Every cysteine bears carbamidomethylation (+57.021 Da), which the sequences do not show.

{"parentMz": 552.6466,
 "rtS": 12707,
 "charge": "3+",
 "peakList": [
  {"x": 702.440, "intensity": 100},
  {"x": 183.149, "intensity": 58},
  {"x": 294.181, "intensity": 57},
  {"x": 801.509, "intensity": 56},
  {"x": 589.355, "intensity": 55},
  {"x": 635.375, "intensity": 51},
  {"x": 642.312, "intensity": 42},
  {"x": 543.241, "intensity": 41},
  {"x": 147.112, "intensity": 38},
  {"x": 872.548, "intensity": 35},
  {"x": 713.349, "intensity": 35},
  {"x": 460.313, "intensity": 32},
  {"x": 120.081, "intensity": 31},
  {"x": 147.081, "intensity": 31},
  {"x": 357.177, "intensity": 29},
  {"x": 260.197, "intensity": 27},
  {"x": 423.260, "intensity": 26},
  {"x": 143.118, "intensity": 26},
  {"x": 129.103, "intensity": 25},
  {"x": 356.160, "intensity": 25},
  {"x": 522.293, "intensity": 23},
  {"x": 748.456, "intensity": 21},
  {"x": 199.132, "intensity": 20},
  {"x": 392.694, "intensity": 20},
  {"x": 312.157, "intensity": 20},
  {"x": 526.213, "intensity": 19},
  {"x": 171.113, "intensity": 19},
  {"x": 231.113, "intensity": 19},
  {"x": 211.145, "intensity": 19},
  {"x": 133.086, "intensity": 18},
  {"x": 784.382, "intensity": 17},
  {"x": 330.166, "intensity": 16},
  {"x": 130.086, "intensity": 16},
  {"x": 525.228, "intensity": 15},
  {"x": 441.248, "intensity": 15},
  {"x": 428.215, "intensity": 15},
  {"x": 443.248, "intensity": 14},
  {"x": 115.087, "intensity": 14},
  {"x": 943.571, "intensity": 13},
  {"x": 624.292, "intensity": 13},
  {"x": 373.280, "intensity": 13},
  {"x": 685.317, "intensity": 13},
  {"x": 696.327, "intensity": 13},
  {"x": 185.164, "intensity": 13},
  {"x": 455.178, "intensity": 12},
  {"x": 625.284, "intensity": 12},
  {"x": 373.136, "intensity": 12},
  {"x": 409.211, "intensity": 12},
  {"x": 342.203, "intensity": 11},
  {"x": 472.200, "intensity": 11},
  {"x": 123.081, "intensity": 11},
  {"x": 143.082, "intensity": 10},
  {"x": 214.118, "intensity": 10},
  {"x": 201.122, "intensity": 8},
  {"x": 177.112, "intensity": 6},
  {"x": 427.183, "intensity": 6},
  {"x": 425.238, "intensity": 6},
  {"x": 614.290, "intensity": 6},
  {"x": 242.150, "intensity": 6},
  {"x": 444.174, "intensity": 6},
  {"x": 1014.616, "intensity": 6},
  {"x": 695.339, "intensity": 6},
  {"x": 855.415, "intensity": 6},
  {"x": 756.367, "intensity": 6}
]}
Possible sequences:
* QEDVAVAAAVLESLLK | 0.99
Mods: none; Molecular formula: C73H126N18O25; Theoretical neutral mass: 1654.9142 Da; Share of listed intensity explained: 60%; Cleavages seen: 13 of 15; Protein: Man(5)GlcNAc(2)-PP-dolichol translocation protein RFT1 (RFT1, Q96AA3); Location: 319-334
Fragment ions: 147.112 y1 +K | 260.197 y2 +L | 373.280 y3 +L | 460.313 y4 +S | 589.355 y5 +E | 702.440 y6 +L | 801.509 y7 +V | 872.548 y8 +A | 943.571 y9 +A | 1014.616 y10 +A | 373.136 b3 +QED | 472.200 b4 +V | 543.241 b5 +A | 642.312 b6 +V | 713.349 b7 +A | 784.382 b8 +A | 855.415 b9 +A | 129.103 y1-H2O | 130.086 y1-NH3 | 455.178 b4-NH3 | 525.228 b5-H2O | 526.213 b5-NH3 | 624.292 b6-H2O | 625.284 b6-NH3 | 695.339 b7-H2O | 696.327 b7-NH3 | 115.087 internal-AA-CO | 143.082 internal-AA | 143.118 internal-VA-CO | 171.113 internal-VA | 201.122 internal-SL | 214.118 internal-AAA | 242.150 internal-AVA | 312.157 internal-LES-H2O | 330.166 internal-LES | 342.203 internal-VLE | 443.248 internal-LESL

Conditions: The sample under study is from Homo sapiens. Sample conditions: method: Q Exactive, LC-MS/MS. The peptides result from digestion with trypsin. How were the ions fragmented? By HCD.